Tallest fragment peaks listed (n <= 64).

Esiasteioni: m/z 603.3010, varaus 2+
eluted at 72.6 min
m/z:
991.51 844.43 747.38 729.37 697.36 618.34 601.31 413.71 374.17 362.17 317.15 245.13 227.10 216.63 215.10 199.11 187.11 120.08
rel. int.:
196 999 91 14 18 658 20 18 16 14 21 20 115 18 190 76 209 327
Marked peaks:
m/z 618.34: y5
m/z 747.38: y6
m/z 844.43: y7
m/z 991.51: y8
m/z 215.10: b2
m/z 362.17: b3
m/z 601.31: y5-NH3
m/z 729.37: y6-H2O
m/z 413.71: y7-H2O++
m/z 187.11: a2
m/z 199.11: internal-PE-CO
m/z 227.10: internal-PE
m/z 245.13: internal-FP
m/z 374.17: internal-FPE
m/z 120.08: immonium F
Rank 1: DVFPEPQARF (90%)
Modifications: none
Molecular formula: C56H80N14O16
Monoisotopic mass: 1204.5877 Da
Mass error: -0.2 ppm
Explained intensity: 98%
Backbone bonds with an ion: 4 of 9
From protein: Serine/threonine-protein kinase N3 (PKN3, Q6P5Z2)
Position in protein: 654-663
Measured neutral mass: 1204.587 Da

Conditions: Biological source: Homo sapiens. Recorded for this sample: extract: MHC class I immunoprecipitated peptides. The peptides went into the measurement without being digested by a protease. The mass spectrometer was orbitrap.